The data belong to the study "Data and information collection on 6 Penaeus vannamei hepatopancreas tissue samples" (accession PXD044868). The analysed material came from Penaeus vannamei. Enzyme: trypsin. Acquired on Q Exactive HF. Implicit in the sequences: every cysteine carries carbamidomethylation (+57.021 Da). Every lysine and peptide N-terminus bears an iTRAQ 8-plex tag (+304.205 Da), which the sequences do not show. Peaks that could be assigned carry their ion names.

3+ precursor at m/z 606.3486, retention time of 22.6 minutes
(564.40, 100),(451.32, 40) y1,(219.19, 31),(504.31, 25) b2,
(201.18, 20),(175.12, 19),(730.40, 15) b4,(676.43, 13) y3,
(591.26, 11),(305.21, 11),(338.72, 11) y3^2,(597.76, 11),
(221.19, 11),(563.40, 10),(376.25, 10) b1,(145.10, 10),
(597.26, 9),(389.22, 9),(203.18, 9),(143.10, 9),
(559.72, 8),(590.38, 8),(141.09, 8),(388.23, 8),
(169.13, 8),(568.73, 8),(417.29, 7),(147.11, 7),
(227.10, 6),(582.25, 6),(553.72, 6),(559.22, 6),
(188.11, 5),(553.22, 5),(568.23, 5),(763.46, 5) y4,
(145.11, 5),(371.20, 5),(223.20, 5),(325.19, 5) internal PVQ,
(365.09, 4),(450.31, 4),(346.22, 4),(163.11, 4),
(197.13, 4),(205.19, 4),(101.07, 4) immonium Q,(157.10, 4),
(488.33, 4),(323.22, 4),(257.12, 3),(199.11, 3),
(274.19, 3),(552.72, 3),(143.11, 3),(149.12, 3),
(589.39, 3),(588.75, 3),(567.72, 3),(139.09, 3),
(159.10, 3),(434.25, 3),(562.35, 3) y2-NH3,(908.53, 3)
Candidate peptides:
1. AQPEPVQSPQK - 99%
Mods: only the fixed ones; Calculated monoisotopic mass: 1816.0304 Da; Share of listed intensity explained: 22%; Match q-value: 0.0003; Protein match: Putative E1b-55kD-associated protein (C7M84_014819, A0A3R7SMF4)